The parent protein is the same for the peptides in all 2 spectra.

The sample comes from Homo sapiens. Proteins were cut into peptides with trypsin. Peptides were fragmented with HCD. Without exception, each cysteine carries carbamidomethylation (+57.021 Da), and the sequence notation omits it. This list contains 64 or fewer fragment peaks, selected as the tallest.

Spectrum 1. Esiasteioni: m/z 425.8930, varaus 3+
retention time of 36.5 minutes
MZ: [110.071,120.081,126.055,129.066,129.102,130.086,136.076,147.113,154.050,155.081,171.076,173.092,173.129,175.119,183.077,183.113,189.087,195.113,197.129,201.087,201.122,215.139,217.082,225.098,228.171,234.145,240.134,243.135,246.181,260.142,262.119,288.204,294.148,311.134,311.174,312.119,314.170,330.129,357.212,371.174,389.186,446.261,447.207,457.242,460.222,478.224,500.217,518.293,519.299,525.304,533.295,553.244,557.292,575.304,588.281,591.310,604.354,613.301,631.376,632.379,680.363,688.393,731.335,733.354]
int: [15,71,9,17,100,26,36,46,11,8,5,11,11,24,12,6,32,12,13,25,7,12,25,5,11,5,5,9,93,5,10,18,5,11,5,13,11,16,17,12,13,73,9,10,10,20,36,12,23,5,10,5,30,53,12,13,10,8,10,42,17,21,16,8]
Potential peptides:
1) MKEAQLEAEVK [0.99]
Ions assigned:
mz,ion
147.113,y1
246.181,y2
446.261,y4
575.304,y5
688.393,y6
260.142,b2
389.186,b3
460.222,b4
588.281,b5
129.102,y1-H2O
130.086,y1-NH3
228.171,y2-H2O
357.212,y3-H2O
557.292,y5-H2O
371.174,b3-H2O
312.119,int. EAE-H2O
314.170,int. LEA
330.129,int. EAE
457.242,int. KEAQ

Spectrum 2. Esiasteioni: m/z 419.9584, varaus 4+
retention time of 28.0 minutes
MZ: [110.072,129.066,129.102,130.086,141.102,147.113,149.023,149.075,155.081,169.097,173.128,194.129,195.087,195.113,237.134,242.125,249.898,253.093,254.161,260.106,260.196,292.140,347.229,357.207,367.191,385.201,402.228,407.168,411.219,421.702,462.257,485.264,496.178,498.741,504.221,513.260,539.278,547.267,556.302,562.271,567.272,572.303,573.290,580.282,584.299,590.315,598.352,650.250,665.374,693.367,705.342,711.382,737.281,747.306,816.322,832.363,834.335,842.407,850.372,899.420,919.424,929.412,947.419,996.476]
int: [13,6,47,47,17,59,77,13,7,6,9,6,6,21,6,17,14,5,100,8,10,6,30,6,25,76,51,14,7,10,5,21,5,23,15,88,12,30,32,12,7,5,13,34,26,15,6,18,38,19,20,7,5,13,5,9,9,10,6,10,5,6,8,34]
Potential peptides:
1) RPMQAPPGHDQDSLK [0.99]
Ions assigned:
mz,ion
147.113,y1
260.196,y2
347.229,y3
462.257,y4
590.315,y5
705.342,y6
842.407,y7
421.702,y7++
899.420,y8
996.476,y9
498.741,y9++
547.267,y10++
254.161,b2
385.201,b3
513.260,b4
584.299,b5
129.102,y1-H2O
130.086,y1-NH3
572.303,y5-H2O
573.290,y5-NH3
237.134,b2-NH3
367.191,b3-H2O
567.272,b5-NH3
357.207,a3
485.264,a4
556.302,a5
141.102,int. AP-CO
155.081,int. PG
169.097,int. AP
195.087,int. GH
195.113,int. PP
253.093,int. HD
260.106,int. MQ
292.140,int. PGH
407.168,int. PGHD
496.178,int. HDQD
504.221,int. PPGHD
650.250,int. PGHDQD
110.072,imm H

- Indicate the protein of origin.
  Golgi-associated PDZ and coiled-coil motif-containing protein (GOPC, Q9HD26).

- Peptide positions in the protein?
  MKEAQLEAEVK (170-180), RPMQAPPGHDQDSLK (264-278).

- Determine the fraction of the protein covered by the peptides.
  covered=26; length=462 residues; coverage=6%